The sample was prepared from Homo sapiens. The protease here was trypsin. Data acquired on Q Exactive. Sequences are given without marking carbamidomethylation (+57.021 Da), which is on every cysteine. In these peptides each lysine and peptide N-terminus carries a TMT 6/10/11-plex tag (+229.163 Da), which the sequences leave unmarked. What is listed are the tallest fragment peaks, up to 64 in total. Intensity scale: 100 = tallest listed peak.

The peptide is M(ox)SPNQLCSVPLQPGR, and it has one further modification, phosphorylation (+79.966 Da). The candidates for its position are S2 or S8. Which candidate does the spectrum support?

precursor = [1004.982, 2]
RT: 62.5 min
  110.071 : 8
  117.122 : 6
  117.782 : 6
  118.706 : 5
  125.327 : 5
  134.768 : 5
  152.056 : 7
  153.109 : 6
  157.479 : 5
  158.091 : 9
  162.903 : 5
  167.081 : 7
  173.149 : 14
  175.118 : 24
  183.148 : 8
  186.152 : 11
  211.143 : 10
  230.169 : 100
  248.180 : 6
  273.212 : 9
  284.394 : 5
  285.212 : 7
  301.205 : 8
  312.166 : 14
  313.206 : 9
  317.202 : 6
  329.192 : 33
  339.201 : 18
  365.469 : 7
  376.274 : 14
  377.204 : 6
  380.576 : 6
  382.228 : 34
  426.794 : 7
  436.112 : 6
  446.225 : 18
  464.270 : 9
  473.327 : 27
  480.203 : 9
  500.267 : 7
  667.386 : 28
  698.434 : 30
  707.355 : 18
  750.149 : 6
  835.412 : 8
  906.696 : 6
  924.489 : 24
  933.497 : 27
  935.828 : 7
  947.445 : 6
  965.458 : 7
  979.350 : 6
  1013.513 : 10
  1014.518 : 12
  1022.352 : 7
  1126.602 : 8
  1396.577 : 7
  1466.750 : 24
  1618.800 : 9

On the basis of y9 at 1013.513 and y10 at 1126.602, the site that fits is S2, not S8. The location is S2: M(ox)S(ph)PNQLCSVPLQPGR.

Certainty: high, 99%
Matched peaks:
175.12,y1
329.19,y3
667.39,y6
1013.51,y9
1126.60,y10
377.20,b1
158.09,y1-NH3
312.17,y3-NH3
446.23,b2-H3PO4
480.20,b2-CH4SO
230.17,cleaved tag
1014.52,y9 isotope